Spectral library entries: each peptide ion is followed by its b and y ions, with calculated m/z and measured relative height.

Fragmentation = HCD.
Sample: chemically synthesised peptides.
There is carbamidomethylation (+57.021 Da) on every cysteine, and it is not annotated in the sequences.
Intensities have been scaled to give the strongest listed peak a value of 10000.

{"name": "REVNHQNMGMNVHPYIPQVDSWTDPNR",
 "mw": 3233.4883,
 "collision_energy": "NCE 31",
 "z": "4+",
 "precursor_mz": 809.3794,
 "mz_array": [175.119, 318.664, 382.694, 386.215, 394.688, 439.715, 499.262, 501.242, 505.235, 516.570, 533.746, 548.921, 599.266, 602.289, 603.275, 636.321, 640.970, 641.983, 656.288, 657.807, 705.822, 716.007, 764.380, 774.351, 788.369, 822.878, 875.401, 878.409, 878.423, 904.409, 960.951, 962.471, 990.428, 1009.463, 1009.478, 1073.507, 1089.496, 1113.523, 1179.044, 1180.555, 1217.555, 1224.071, 1236.065, 1314.607, 1410.636, 1427.691, 1547.695, 1687.807],
 "intensity_array": [853, 763, 2507, 10000, 240, 2585, 1290, 1172, 701, 1816, 759, 575, 311, 3237, 3379, 1565, 2837, 486, 3115, 1918, 3477, 814, 424, 3486, 1332, 434, 2515, 363, 363, 1595, 3447, 462, 2542, 317, 317, 1000, 1541, 305, 256, 378, 562, 312, 284, 3884, 537, 431, 460, 261],
 "label": ["y_1", "b_5^2+", "b_6^2+", "y_3", "y_6^2+", "b_7^2+", "b_4", "y_4", "b_8^2+", "b_13^3+", "b_9^2+", "b_14^3+", "b_10^2+", "y_5", "b_15^3+", "b_5", "b_16^3+", "y_16^3+", "b_11^2+", "y_11^2+", "b_12^2+", "b_18^3+", "b_6", "b_13^2+", "y_6", "b_14^2+", "y_7", "b_22^3+", "b_7", "b_15^2+", "b_16^2+", "y_16^2+", "y_8", "b_8", "b_17^2+", "b_18^2+", "y_9", "y_19^2+", "y_20^2+", "b_20^2+", "y_10", "b_21^2+", "y_21^2+", "y_11", "b_12", "y_12", "b_13", "y_14"]}

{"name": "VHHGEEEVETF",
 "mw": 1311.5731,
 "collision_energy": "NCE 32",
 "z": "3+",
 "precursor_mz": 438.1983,
 "mz_array": [166.086, 237.135, 267.134, 345.154, 374.194, 396.177, 409.675, 459.209, 560.258, 818.343, 917.411, 1046.454],
 "intensity_array": [10000, 542, 989, 377, 836, 258, 2686, 704, 792, 4910, 1543, 445],
 "label": ["y_1", "b_2", "y_2", "b_6^2+", "b_3", "y_3", "b_7^2+", "b_8^2+", "b_5", "b_7", "b_8", "b_9"]}

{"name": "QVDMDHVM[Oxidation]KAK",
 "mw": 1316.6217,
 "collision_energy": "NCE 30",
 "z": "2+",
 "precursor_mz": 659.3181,
 "mz_array": [147.113, 218.150, 228.134, 346.245, 365.207, 493.280, 545.755, 729.408, 844.435, 1090.502],
 "intensity_array": [6470, 3057, 3010, 1840, 2361, 2649, 3687, 3103, 2732, 10000],
 "label": ["y_1", "y_2", "b_2", "y_3", "y_6^2+", "y_4", "y_9^2+", "y_6", "y_7", "y_9"]}

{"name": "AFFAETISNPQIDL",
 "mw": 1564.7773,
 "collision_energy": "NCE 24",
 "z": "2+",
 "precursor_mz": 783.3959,
 "mz_array": [132.102, 219.113, 247.129, 360.213, 366.181, 437.218, 488.271, 566.261, 585.324, 667.309, 699.367, 780.393, 786.399, 867.425, 899.483, 981.468, 1000.531, 1206.579, 1319.663],
 "intensity_array": [1143, 1963, 6123, 1531, 2737, 1958, 378, 2961, 10000, 2620, 1958, 2483, 1366, 799, 1142, 1752, 1148, 2052, 742],
 "label": ["y_1", "b_2", "y_2", "y_3", "b_3", "b_4", "y_4", "b_5", "y_5", "b_6", "y_6", "b_7", "y_7", "b_8", "y_8", "b_9", "y_9", "b_11", "b_12"]}

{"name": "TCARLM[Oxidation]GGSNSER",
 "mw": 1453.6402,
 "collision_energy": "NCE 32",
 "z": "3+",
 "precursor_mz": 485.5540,
 "mz_array": [175.119, 262.086, 375.175, 391.194, 489.224, 505.237, 561.770, 592.269, 597.288, 649.290, 677.304, 706.311],
 "intensity_array": [759, 1032, 277, 312, 247, 490, 1002, 693, 10000, 526, 5698, 1351],
 "label": ["y_1", "b_2", "b_6^2+", "y_3", "b_4", "y_4", "y_10^2+", "y_5", "y_11^2+", "y_6", "y_12^2+", "y_7"]}

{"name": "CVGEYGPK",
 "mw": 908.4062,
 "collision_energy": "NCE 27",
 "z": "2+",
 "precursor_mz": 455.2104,
 "mz_array": [147.113, 244.166, 260.106, 301.187, 317.128, 325.661, 375.195, 464.250, 593.293, 650.314, 666.255, 749.383],
 "intensity_array": [93, 489, 1108, 659, 156, 19, 39, 1104, 305, 10000, 23, 1038],
 "label": ["y_1", "y_2", "b_2", "y_3", "b_3", "y_6^2+", "y_7^2+", "y_4", "y_5", "y_6", "b_6", "y_7"]}

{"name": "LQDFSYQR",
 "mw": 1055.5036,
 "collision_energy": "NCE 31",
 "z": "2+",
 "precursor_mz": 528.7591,
 "mz_array": [175.119, 242.150, 357.177, 466.241, 472.217, 504.245, 553.273, 700.341, 815.368, 943.427],
 "intensity_array": [2335, 3362, 1187, 1484, 577, 665, 2081, 2922, 10000, 1149],
 "label": ["y_1", "b_2", "b_3", "y_3", "y_7^2+", "b_4", "y_4", "y_5", "y_6", "y_7"]}

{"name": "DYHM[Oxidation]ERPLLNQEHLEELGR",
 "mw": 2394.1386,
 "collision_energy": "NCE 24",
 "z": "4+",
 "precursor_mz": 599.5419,
 "mz_array": [175.119, 232.140, 279.098, 345.224, 358.701, 416.156, 424.671, 427.230, 473.198, 474.267, 491.751, 516.611, 529.740, 555.781, 560.591, 563.192, 568.644, 586.282, 598.286, 603.310, 611.659, 612.802, 641.300, 643.303, 660.670, 669.344, 684.314, 692.234, 706.357, 716.394, 725.886, 741.016, 760.711, 771.854, 774.412, 840.383, 853.453],
 "intensity_array": [344, 187, 972, 1104, 914, 2549, 1952, 1772, 270, 1580, 196, 432, 446, 197, 5898, 556, 560, 636, 3279, 5073, 2467, 803, 1780, 506, 7251, 530, 1013, 178, 10000, 3391, 278, 256, 184, 2186, 2578, 1711, 751],
 "label": ["y_1", "y_2", "b_2", "y_3", "y_6^2+", "b_3", "b_6^2+", "y_7^2+", "b_7^2+", "y_4", "y_8^2+", "y_13^3+", "b_8^2+", "y_9^2+", "b_13^3+", "b_4", "y_14^3+", "b_9^2+", "b_14^3+", "y_5", "y_15^3+", "y_10^2+", "b_15^3+", "b_10^2+", "y_16^3+", "y_11^2+", "b_16^3+", "b_5", "y_17^3+", "y_6", "y_12^2+", "b_18^3+", "y_18^3+", "b_12^2+", "y_13^2+", "b_13^2+", "y_7"]}

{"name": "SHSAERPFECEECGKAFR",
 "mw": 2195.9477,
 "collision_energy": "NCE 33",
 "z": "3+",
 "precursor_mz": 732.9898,
 "mz_array": [175.119, 225.098, 312.130, 322.187, 334.659, 369.689, 393.224, 521.319, 578.341, 578.747, 665.778, 668.311, 716.803, 738.372, 765.329, 843.380, 867.414, 907.901, 912.432, 938.391, 943.420, 986.936, 996.457, 1156.487, 1285.530, 1529.651],
 "intensity_array": [2233, 10000, 941, 1477, 190, 246, 777, 280, 974, 178, 175, 236, 195, 1282, 475, 597, 953, 263, 177, 192, 2118, 7734, 519, 638, 222, 627],
 "label": ["y_1", "b_2", "b_3", "y_2", "b_6^2+", "y_6^2+", "y_3", "y_4", "y_5", "y_9^2+", "b_11^2+", "b_6", "y_11^2+", "y_6", "y_12^2+", "y_13^2+", "y_7", "y_14^2+", "b_8", "b_16^2+", "y_15^2+", "y_16^2+", "y_8", "y_9", "y_10", "y_12"]}

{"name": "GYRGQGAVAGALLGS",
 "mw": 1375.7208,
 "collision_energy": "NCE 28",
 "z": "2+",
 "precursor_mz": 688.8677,
 "mz_array": [106.050, 163.071, 276.155, 345.670, 377.193, 389.239, 395.204, 430.722, 434.215, 459.233, 460.277, 494.752, 517.298, 551.294, 562.273, 588.335, 607.836, 619.295, 636.346, 687.404, 690.332, 789.400, 860.437, 917.459, 988.496, 1000.542, 1101.580, 1156.643, 1214.664],
 "intensity_array": [184, 523, 2051, 40, 253, 745, 232, 637, 87, 3899, 114, 10000, 222, 5059, 545, 376, 838, 272, 353, 91, 944, 1852, 1565, 934, 5918, 38, 6040, 53, 427],
 "label": ["y_1", "y_2", "y_3", "b_7^2+", "b_3", "y_4", "b_8^2+", "b_9^2+", "b_4", "b_10^2+", "y_5", "b_11^2+", "y_6", "b_12^2+", "b_5", "y_7", "b_13^2+", "b_6", "b_14^2+", "y_8", "b_7", "b_8", "b_9", "b_10", "b_11", "y_12", "b_12", "y_13", "b_13"]}

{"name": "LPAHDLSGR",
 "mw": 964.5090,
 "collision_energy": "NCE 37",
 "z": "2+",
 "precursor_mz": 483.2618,
 "mz_array": [175.119, 211.144, 232.140, 282.181, 319.172, 342.675, 378.193, 419.240, 426.720, 432.257, 534.267, 547.283, 684.342, 755.379, 852.432],
 "intensity_array": [726, 1099, 264, 222, 783, 10000, 2654, 90, 5278, 4482, 302, 6279, 3938, 4778, 1588],
 "label": ["y_1", "b_2", "y_2", "b_3", "y_3", "y_6^2+", "y_7^2+", "b_4", "y_8^2+", "y_4", "b_5", "y_5", "y_6", "y_7", "y_8"]}